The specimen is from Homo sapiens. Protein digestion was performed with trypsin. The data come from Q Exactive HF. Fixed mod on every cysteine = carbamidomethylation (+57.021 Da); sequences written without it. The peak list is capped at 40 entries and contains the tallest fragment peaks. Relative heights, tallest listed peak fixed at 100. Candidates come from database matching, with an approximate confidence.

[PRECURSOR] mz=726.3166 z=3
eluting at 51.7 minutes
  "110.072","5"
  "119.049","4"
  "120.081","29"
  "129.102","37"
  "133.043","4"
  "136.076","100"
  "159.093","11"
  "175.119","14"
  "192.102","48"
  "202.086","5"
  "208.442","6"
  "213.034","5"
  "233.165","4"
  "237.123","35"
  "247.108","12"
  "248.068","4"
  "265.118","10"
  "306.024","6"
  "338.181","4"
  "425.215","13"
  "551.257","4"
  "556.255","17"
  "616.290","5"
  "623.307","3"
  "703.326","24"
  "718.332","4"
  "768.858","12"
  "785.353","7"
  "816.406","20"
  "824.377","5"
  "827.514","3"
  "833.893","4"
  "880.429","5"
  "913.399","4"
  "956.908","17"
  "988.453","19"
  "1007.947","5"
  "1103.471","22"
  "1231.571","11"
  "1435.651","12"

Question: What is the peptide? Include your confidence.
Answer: YTSCETGFKDGDLFMSYR, probability 99%

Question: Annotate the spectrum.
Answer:
- 175.119: y1
- 338.181: y2
- 425.215: y3
- 556.255: y4
- 703.326: y5
- 816.406: y6
- 988.453: y8
- 1103.471: y9
- 1231.571: y10
- 616.290: y10(2+)
- 1435.651: y12
- 718.332: y12(2+)
- 768.858: y13(2+)
- 913.399: y15(2+)
- 956.908: y16(2+)
- 265.118: b2
- 824.377: y14-H2O(2+)
- 247.108: b2-H2O
- 237.123: a2
- 248.068: int SC
- 120.081: immonium F
- 133.043: immonium C(cam)
- 136.076: immonium Y

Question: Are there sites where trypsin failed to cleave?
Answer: 1, on the C-terminal side of K9.

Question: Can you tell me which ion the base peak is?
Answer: That's immonium Y at m/z 136.076, in other words the immonium ion of tyrosine.

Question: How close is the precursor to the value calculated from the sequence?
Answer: Calculated m/z: 726.3153; error: +1.8 ppm.

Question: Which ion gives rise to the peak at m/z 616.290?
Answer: That's y10(2+) at m/z 616.290, in other words the last 10 residues (KDGDLFMSYR), charge 2+.